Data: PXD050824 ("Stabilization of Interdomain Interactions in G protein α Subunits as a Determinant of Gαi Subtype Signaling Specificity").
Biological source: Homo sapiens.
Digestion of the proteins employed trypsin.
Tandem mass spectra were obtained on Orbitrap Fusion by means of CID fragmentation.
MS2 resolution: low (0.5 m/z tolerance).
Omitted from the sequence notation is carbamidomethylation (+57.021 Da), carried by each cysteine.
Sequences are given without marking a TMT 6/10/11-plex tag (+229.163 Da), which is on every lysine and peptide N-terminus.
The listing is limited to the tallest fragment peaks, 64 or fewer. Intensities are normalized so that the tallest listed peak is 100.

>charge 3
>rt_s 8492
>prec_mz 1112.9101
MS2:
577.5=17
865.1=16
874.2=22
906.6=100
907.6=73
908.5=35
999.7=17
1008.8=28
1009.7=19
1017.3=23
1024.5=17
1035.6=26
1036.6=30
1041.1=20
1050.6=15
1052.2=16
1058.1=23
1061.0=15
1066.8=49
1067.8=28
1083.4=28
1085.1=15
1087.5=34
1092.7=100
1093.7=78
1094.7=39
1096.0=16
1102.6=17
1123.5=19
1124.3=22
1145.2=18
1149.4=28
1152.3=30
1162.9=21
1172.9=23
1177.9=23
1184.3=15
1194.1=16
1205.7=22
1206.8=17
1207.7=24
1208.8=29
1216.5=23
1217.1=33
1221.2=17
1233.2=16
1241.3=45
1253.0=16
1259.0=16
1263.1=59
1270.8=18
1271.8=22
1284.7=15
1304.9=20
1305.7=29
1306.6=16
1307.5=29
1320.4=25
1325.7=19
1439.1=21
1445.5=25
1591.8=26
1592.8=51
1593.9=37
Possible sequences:
1) SIFGSSNNSFSSFPVSSAVLGEPFQASK 0.90
Mods: only the fixed ones | Molecular formula: C145[13C]8H232N34[15N]2O47 | Calculated mass: 3335.7080 Da | Share of listed intensity explained: 36% | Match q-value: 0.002 | Protein: Germinal-center associated nuclear protein (MCM3AP, O60318) | Taxon: Homo sapiens
Fragment matches:
| m/z | ion |
|---|---|
| 906.6 | y6 |
| 1092.7 | y8 |
| 1093.7 | y8 isotope |
| 907.6 | y6 isotope |
| 1066.8 | b19^2 |
| 1036.6 | b8 |
| 1591.8 | b13 |
| 1035.6 | y7 |
| 1017.3 | b18^2 |
| 1216.5 | b22^2 |
| 1205.7 | y9 |
| 1304.9 | y10 |
| 1123.5 | b9 |
| 1270.8 | b10 |
| 1206.8 | y9 isotope |
| 577.5 | b3 |